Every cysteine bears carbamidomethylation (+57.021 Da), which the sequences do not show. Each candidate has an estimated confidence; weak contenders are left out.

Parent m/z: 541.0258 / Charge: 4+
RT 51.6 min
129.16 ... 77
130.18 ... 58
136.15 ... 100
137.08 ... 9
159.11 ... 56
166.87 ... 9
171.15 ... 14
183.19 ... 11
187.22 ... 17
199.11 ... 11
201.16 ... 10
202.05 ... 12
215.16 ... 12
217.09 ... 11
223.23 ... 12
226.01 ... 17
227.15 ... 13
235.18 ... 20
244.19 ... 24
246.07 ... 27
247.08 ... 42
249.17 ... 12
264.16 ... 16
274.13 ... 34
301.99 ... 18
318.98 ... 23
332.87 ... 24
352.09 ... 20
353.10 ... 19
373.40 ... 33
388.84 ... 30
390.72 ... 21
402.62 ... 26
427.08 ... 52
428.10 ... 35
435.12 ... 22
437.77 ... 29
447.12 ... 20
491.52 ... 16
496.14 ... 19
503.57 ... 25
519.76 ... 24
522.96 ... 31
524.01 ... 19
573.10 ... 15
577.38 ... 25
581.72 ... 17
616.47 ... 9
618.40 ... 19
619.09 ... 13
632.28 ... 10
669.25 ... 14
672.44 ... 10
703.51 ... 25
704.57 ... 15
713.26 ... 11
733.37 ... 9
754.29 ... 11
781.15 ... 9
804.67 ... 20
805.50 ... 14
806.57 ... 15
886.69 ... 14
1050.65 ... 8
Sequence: QYVYTDKTGDWTSIKVEK
Certainty: confident, 99%
PTMs: none
Molecular formula: C98H149N23O32
Calculated mass: 2160.0739 Da
Error: +0.1 ppm
Backbone bonds with an ion: 6 of 17
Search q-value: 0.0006
From protein: Crh-like protein (FOXG_05950, A0A0J9WLB1)
Location: 261-278
Taxon: Fusarium oxysporum
Residues the ladder does not order: Q1-T5, D6-K7, G9-T12, K15-K18
Assigned peaks: 136.15 immonium Y, 129.16 y1-H2O, 159.11 immonium W, 274.13 b2-H2O, 703.51 y6, 503.57 y4, 804.67 y7 or y14++, 581.72 y10++, 264.16 a2, 754.29 y13++, 632.28 y11++, 616.47 y5

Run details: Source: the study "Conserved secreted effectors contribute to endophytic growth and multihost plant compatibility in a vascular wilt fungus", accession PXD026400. In terms of species, the sample is from Fusarium oxysporum f. sp. lycopersici 4287. Apoplastic fluid or culture filtrate concentrated on 3 kDa cutoff Amicon columns, separated by SDS-PAGE, gel pieces excised and in-gel trypsin digested; LC-MS/MS on LTQ Orbitrap Elite. Conditions of this sample: strain: 4287; extract: secreted proteins, 3 kDa cutoff concentrate, in-gel trypsin digest. The protease here was trypsin. Measured on LTQ Orbitrap Elite. Low-resolution MS/MS; allow 0.5 m/z on fragment masses.